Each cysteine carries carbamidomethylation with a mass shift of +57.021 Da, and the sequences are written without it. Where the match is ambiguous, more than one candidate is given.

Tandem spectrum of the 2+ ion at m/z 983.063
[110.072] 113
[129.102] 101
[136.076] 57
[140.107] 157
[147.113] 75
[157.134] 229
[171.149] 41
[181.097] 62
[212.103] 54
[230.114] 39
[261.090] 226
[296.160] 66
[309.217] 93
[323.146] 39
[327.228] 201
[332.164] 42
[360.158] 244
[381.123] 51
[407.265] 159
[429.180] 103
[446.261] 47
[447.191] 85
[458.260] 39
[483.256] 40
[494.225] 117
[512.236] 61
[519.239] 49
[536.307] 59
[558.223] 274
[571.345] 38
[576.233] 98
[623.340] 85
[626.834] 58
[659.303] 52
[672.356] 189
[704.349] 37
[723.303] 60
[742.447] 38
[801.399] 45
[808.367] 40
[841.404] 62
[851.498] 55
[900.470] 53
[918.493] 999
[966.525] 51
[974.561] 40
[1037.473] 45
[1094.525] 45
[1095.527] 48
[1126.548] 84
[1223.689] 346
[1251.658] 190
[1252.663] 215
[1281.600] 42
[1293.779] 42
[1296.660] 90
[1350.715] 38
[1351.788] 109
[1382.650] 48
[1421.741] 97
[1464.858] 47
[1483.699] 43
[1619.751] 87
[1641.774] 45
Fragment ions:
y1	147.113
y4	446.261
y6	672.356
y7	801.399
y8	900.470
y11	1223.689
y12	1351.788
y13	1464.858
b6	742.447
b11	1293.779
y1-H2O	129.102
b4-H2O	483.256
prec-NH3++	974.561
Proposed peptide: K[+43.0058]DTIIKPLLVEPEGLEK 40% or [+43.0058]-KDTIIKPLLVEPEGLEK 15%
The fragments leave the site open.

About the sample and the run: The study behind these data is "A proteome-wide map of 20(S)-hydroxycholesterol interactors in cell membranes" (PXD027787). The sample was sourced from Mus musculus. Conditions of this sample: strain: NIH3T3; material: cell lysate; extract: biotinylated 20(S)-hydroxycholesterol probe pulldown. The proteins underwent trypsin digestion. For these spectra the fragmentation method was HCD.